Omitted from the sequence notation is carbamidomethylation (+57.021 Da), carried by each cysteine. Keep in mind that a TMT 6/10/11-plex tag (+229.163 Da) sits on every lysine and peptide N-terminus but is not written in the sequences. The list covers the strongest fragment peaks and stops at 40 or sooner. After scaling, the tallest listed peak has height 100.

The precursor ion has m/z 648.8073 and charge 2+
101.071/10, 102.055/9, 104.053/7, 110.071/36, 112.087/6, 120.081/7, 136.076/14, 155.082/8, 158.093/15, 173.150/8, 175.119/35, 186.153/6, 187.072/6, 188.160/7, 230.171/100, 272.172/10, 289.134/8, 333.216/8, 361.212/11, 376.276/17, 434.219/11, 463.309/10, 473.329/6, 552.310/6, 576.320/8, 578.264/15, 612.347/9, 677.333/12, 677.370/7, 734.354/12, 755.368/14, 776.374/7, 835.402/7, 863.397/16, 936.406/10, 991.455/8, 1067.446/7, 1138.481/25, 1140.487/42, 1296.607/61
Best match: MCGVGEQMR
Assignment confidence: 0.99
Close rivals: none
Modified residues: only the fixed ones | Chemical formula: C48[13C]4H90N15[15N]O16S3 | Intensity explained: 59% | Cleavages seen: 8 of 8 | Taxon: Homo sapiens | Order taken from the database: none
Marked peaks: 175.119 [y1+], 434.219 [y3+], 776.374 [y7+], 936.406 [y8+], 361.212 [b1+], 578.264 [b3+], 677.333 [b4+], 734.354 [b5+], 863.397 [b6+], 991.455 [b7+], 158.093 [y1-NH3+], 289.134 [y2-NH3+], 333.216 [a1+], 835.402 [a6+], 1296.607 [parent+], 101.071 [Imm-Q], 102.055 [Imm-E], 104.053 [Imm-M], 112.087 [Imm-R-NH3], 230.171 [cleaved tag]

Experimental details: The sample material stems from Homo sapiens. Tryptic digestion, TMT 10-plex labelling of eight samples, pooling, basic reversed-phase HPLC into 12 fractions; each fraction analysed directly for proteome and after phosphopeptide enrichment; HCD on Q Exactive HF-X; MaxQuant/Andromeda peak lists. The digesting enzyme was trypsin. Spectrometer: Q Exactive HF-X. Multiply charged fragments may be listed at their singly charged m/z, since the data were charge-deconvoluted.